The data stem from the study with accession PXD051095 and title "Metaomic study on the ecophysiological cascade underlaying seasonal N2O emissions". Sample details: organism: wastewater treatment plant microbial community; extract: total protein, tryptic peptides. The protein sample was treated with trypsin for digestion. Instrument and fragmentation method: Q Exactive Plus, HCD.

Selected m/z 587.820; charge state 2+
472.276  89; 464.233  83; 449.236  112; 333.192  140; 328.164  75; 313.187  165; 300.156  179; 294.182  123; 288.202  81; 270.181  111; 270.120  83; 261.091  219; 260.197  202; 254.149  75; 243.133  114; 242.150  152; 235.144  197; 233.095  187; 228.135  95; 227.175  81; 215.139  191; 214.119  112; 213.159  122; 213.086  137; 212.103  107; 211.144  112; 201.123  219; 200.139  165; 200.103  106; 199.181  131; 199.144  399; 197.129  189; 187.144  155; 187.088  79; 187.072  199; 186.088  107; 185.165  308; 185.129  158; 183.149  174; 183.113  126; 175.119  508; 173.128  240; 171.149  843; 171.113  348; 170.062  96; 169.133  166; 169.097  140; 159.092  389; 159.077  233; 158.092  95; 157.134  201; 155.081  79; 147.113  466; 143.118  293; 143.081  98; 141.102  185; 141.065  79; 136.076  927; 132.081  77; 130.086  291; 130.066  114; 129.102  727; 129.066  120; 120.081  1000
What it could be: {"VVAAAVAEMWK": "fairly high"}
Molecular formula: C54H87N13O14S; Theoretical neutral mass: 1173.6216 Da; Cleavages seen: 5 of 10; Protein: 3-methylmercaptopropionyl-CoA dehydrogenase (ACCUM_3535, A0A5S4ENU7); Order taken from the database: A4-E8
Interpreted peaks: 147.113 y1 +K; 333.192 y2 +W; 464.233 y3 +M; 199.144 b2 +VV; 270.181 b3 +A; 129.102 y1-18; 130.086 y1-17; 171.149 a2; 214.119 internal-AAA; 242.150 internal-VAA; 300.156 internal-VAE; 313.187 internal-VAAA; 159.092 imm W